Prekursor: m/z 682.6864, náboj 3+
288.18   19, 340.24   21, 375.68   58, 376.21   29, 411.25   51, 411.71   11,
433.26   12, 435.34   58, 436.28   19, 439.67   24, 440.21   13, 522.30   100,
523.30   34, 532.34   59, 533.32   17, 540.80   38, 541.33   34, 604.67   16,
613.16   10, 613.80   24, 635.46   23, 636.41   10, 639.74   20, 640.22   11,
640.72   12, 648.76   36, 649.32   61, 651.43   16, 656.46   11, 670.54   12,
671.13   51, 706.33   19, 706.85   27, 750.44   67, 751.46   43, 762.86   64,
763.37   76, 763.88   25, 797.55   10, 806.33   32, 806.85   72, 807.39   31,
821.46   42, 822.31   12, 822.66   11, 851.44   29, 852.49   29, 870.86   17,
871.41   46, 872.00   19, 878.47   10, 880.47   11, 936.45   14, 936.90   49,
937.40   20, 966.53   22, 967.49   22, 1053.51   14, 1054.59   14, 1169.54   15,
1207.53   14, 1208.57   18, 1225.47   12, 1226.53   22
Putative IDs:
  [+304.2071]-QVFAAGDSDTDISFLR, probability 99%
PTMs: a TMTpro tag on the N-terminus; Molecular formula: C84[13C]7H141N21[15N]2O30; Theoretical neutral mass: 2045.0390 Da; Cleavages seen: 12 of 15; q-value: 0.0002; Protein: phosphoserine phosphatase (KY5_1405c, A0A291Q4J3)
Peaks accounted for:
288.18   19 "y2", 340.24   21 "none", 375.68   58 "y6++ or b4++", 376.21   29 "none", 411.25   51 "none", 411.71   11 "none",
433.26   12 "b1", 435.34   58 "y3", 436.28   19 "y3 iso1", 439.67   24 "none", 440.21   13 "none", 522.30   100 "y4",
523.30   34 "y4 iso1", 532.34   59 "b2", 533.32   17 "b2 iso1", 540.80   38 "b8++", 541.33   34 "none", 604.67   16 "none",
613.16   10 "y11++", 613.80   24 "none", 635.46   23 "y5", 636.41   10 "y5 iso1", 639.74   20 "none", 640.22   11 "none",
640.72   12 "none", 648.76   36 "y12++ or b10++", 649.32   61 "none", 651.43   16 "a3", 656.46   11 "none", 670.54   12 "none",
671.13   51 "none", 706.33   19 "b11++", 706.85   27 "none", 750.44   67 "y6 or b4", 751.46   43 "none", 762.86   64 "none",
763.37   76 "b12++", 763.88   25 "none", 797.55   10 "b13-H2O++", 806.33   32 "none", 806.85   72 "b13++", 807.39   31 "none",
821.46   42 "b5", 822.31   12 "b5 iso1", 822.66   11 "none", 851.44   29 "y7", 852.49   29 "none", 870.86   17 "none",
871.41   46 "none", 872.00   19 "none", 878.47   10 "b6", 880.47   11 "none", 936.45   14 "none", 936.90   49 "b15++",
937.40   20 "none", 966.53   22 "y8", 967.49   22 "none", 1053.51   14 "y9", 1054.59   14 "none", 1169.54   15 "none",
1207.53   14 "y11-H2O", 1208.57   18 "y11-NH3", 1225.47   12 "y11", 1226.53   22 "none"

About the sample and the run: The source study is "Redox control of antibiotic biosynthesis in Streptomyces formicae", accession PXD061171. This one is from Streptomyces formicae. Sample conditions: material: whole-cell biomass; medium: SFM agar; time: 5 days growth. Enzymatic digestion was performed using trypsin. Spectra were acquired by CID fragmentation; the instrument was Orbitrap Eclipse. Fragment m/z values are accurate only to about 0.5.